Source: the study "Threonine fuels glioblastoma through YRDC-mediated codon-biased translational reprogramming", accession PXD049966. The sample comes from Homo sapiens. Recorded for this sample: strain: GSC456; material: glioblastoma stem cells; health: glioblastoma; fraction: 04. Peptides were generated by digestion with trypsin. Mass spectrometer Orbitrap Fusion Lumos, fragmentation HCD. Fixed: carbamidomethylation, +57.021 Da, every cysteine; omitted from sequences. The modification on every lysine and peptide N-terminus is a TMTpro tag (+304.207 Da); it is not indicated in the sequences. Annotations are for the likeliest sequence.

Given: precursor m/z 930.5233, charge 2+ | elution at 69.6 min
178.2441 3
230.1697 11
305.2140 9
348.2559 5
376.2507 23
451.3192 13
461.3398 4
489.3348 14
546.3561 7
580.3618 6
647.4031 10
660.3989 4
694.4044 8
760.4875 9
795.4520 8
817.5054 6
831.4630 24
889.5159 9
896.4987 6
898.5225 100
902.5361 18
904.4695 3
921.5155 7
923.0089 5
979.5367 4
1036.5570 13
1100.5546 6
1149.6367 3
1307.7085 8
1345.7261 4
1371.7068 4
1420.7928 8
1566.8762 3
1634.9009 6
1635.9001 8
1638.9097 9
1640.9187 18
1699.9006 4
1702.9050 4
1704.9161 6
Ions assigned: y1 +K at 451.32; y2 +E at 580.36; y3 +N at 694.40; y4 +T at 795.45; y5 +T at 896.50; y7 +GM(ox) at 1100.55; y10 +GTL at 1371.71; b1 +A at 376.25; b2 +L at 489.33; b3 +G at 546.36; b4 +T at 647.40; b5 +L at 760.49; b6 +G at 817.51; y6-CH4SO at 979.54; y7-CH4SO at 1036.56; y8-CH4SO at 1149.64; y10-CH4SO at 1307.71; y11-CH4SO at 1420.79; b11-CH4SO at 1345.73; a1 at 348.26; a2 at 461.34; prec-CH4SO^2 at 898.52; prec-H2O^2 at 921.52; whole tag at 305.21
Proposed sequence: ALGTLGM(ox)TTNEK (firm)
Modified residues: oxidation on M7
Molecular formula: C67[13C]14H140N16[15N]4O26S
Calculated monoisotopic mass: 1859.0319 Da
Explained intensity: 68%
Bond coverage: 11 of 11
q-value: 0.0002
Source protein: E3 ubiquitin-protein ligase UBR4 (UBR4, Q5T4S7)
Location: 4803-4814
Organism: Homo sapiens
Observed mass: 1859.032 Da
Order taken from the database: none